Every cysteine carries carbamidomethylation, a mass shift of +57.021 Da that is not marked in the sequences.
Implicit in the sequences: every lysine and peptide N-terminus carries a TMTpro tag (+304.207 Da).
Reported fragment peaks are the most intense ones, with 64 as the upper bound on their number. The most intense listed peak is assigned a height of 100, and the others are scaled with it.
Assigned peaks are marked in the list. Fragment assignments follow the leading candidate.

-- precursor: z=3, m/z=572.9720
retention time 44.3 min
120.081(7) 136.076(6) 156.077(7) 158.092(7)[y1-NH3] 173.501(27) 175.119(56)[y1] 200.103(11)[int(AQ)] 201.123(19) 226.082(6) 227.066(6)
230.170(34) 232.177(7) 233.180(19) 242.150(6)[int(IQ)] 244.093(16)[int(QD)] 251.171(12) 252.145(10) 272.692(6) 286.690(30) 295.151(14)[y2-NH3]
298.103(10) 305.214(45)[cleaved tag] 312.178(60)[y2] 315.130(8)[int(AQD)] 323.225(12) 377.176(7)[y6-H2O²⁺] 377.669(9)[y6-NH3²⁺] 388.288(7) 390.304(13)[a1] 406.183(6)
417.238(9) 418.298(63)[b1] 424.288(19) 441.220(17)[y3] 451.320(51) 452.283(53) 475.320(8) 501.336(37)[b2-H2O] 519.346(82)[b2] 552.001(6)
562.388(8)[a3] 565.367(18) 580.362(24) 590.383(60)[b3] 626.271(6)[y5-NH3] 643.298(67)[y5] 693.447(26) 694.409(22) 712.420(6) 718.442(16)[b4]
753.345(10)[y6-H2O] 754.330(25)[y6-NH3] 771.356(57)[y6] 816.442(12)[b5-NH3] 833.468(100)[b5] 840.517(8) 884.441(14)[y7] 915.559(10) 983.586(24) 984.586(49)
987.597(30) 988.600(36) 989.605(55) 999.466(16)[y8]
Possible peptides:
#1 LTAQDIQAMEHR: 0.99
Modified residues: only the fixed ones; Elemental formula: C66[13C]7H122N20[15N]2O23S; Monoisotopic mass: 1715.8949 Da; Backbone bonds with an ion: 10 of 11; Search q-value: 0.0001; From protein: Peroxisome assembly protein 12 (Pex12, O88177); Location: 203-214; Observed mass: 1715.894 Da; Stretches of unproven order: A8-M9

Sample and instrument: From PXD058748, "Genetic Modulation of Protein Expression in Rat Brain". Organism: Rattus norvegicus. Digestion was done with trypsin. The measurements used Orbitrap Fusion as the mass spectrometer and HCD for fragmentation.